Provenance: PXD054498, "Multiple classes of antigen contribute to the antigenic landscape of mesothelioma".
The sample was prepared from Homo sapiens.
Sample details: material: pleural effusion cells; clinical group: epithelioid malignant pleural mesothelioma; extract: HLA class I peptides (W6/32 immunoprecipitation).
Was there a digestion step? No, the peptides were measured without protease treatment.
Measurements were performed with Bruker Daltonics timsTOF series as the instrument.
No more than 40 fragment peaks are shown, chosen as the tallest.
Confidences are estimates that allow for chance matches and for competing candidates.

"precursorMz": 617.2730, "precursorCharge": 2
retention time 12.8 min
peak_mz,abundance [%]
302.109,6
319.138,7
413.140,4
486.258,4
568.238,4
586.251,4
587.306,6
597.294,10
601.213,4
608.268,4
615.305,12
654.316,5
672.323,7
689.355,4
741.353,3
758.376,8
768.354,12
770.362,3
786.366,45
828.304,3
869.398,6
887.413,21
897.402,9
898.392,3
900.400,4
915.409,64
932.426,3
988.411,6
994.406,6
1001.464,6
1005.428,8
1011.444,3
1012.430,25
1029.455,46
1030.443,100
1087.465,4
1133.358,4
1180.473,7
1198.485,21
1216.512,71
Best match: EVRTEGNENW (confident)
Mods: none
Formula: C51H76N16O20
Explained intensity: 56%
Bond coverage: 7 of 9
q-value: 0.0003
Source protein: Carbohydrate sulfotransferase 15 (CHST15, Q7LFX5)
Position in protein: 59-68
Observed mass: 1232.531 Da
Stretches of unproven order: E1-V2, R3-T4
Assigned peaks:
- y2-NH3, 302.109
- y2, 319.138
- b4, 486.258
- a5, 587.306
- b5-H2O, 597.294
- precursor-H2O++, 608.268
- b5, 615.305
- b6-H2O, 654.316
- b6, 672.323
- a7, 758.376
- b7-H2O, 768.354
- b7, 786.366
- a8, 887.413
- b8-H2O, 897.402
- b8-NH3, 898.392
- b8, 915.409
- y8-NH3, 988.411
- a9, 1001.464
- y8, 1005.428
- b9-H2O, 1011.444
- b9-NH3, 1012.430
- b9, 1029.455
- y9-NH3, 1087.465